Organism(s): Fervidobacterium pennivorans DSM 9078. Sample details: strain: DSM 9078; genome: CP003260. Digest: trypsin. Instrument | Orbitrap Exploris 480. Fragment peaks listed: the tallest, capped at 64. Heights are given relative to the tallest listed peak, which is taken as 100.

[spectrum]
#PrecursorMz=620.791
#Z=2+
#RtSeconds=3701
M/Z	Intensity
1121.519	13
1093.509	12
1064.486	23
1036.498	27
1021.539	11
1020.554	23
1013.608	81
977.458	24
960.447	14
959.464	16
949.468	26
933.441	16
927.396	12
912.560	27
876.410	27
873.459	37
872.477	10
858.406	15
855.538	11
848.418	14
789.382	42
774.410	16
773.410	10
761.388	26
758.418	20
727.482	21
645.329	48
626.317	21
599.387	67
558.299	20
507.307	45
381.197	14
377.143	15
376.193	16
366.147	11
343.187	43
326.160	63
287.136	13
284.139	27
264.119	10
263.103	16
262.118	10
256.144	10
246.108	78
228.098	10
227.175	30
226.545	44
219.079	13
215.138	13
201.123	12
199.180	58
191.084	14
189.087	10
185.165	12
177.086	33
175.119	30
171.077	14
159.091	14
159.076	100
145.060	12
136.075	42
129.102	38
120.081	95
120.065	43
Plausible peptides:
#1 WRPWYSTSGT (firm, 99%)
PTMs: none | Calculated mass: 1239.5673 Da | Explained intensity: 39% | Backbone bonds with an ion: 7 of 9 | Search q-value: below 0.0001 | From protein: Uncharacterized protein (Ferpe_1343, H9UD27) | Residues: 565-574 | Protein's organism: Fervidobacterium pennivorans
Peak labels: 120.07 [y1] | 136.08 [immonium Y] | 159.08 [y2-H2O] | 159.09 [immonium W] | 177.09 [y2] | 246.11 [y3-H2O] | 264.12 [y3] | 326.16 [b2-NH3] | 343.19 [b2] | 626.32 [b4] | 761.39 [a5] | 789.38 [b5] | 848.42 [a6] | 858.41 [b6-H2O] | 876.41 [b6] | 949.47 [a7] | 977.46 [b7] | 1036.50 [a8] | 1064.49 [b8] | 1121.52 [b9]